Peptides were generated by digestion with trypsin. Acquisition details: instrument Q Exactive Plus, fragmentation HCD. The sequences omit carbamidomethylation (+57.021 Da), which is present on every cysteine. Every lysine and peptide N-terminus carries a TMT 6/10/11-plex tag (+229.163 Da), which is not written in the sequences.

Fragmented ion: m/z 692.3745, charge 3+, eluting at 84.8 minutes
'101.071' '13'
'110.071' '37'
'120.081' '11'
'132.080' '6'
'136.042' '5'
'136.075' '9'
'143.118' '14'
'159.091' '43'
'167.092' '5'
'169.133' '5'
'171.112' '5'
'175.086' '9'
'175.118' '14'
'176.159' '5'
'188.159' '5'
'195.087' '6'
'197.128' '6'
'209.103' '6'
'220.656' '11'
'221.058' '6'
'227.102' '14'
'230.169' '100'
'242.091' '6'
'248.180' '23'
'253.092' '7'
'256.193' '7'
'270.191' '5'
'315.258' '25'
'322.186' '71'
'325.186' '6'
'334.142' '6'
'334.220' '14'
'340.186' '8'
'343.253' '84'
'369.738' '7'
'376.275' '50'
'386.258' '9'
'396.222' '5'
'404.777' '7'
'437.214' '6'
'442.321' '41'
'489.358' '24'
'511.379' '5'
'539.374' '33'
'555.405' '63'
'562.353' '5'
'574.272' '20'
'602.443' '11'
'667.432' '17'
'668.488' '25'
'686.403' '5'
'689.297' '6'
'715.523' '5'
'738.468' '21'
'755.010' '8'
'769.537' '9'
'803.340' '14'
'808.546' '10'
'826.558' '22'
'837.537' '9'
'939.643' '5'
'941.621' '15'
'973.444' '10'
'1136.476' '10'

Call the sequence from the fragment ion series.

Precursor neutral mass is 2074.102 Da (m/z 692.3745, charge state 3+).

Here is the y series, read from the C-terminus and starting from water plus a proton (19.018):
y1 175.118: +156.100 = R
y2 322.186: +147.068 = F
y3 437.214: +115.028 = D
y4 574.272: +137.058 = H
y5 689.297: +115.025 = D
y6 803.340: +114.043 = N
y8 973.444: +170.104 = tentatively A + V, or G + L/I, order unknown
y9 1136.476: +163.032 = M(+31.99)
Last y -> MH+ (whole peptide): 938.63 = an unread stretch

b ions, from the N-terminus, starting at a proton (1.007):
b1 343.253: +342.246 = L/I with the terminal +229.16
b2 442.321: +99.068 = V
b3 555.405: +113.084 = L/I
b4 668.488: +113.083 = L/I
b5 769.537: +101.049 = T
b6 826.558: +57.021 = G
b7 939.643: +113.085 = L/I

Partial sequence: LVLLTGLM[+31.9898][gap 170.104]NDHDFR. Each L may be isoleucine.

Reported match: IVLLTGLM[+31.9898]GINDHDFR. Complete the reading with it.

- GI: calculated 170.106, observed 170.104
The whole peptide comes to 2074.108 Da, against 2074.102 measured.

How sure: 90%
Ions assigned: 110.07 (imm. H) | 120.08 (imm. F) | 143.12 (internal-GL-CO) | 171.11 (internal-GL) | 175.12 (y1+) | 221.06 (internal-M[+31.9898]G) | 230.17 (tag ion) | 253.09 (internal-DH) | 315.26 (a1+) | 322.19 (y2+) | 334.14 (internal-GLM[+31.9898]) | 343.25 (b1+) | 437.21 (y3+) | 442.32 (b2+) | 555.41 (b3+) | 574.27 (y4+) | 668.49 (b4+) | 689.30 (y5+) | 769.54 (b5+) | 803.34 (y6+) | 808.55 (b6-H2O+) | 826.56 (b6+) | 939.64 (b7+) | 973.44 (y8+) | 1136.48 (y9+)